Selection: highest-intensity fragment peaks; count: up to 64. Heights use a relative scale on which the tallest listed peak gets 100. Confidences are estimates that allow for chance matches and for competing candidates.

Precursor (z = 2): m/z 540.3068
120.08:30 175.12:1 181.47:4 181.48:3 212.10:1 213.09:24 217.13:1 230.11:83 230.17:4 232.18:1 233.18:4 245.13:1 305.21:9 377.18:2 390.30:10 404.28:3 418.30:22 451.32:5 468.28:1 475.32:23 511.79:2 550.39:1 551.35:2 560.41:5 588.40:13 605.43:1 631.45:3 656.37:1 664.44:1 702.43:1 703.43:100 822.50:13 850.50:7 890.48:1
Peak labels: 230.11 y2 +PN, 377.18 y3 +F, 418.30 b1 +(+304.21)-L, 475.32 b2 +G, 588.40 b3 +L, 703.43 b4 +D, 850.50 b5 +F, 212.10 y2-H2O, 213.09 y2-NH3, 390.30 a1, 560.41 a3, 822.50 a5, 217.13 internal FP-CO, 245.13 internal FP, 120.08 imm(F), 305.21 intact tag
Putative IDs:
1) (+304.21)-LGLDFPN, probability 0.95
Monoisotopic mass: 1078.5984 Da | Share of listed intensity explained: 89% | Backbone bonds with an ion: 5 of 6 | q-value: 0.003 | Precursor neutral mass: 1078.599 Da | Cleavage: one end was not made by the enzyme | Order taken from the database: P6-N7

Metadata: Species listed for the study: Homo sapiens and Mus musculus. Enzyme: trypsin. Mass spectrometer: Orbitrap Eclipse. Fragmentation method: HCD.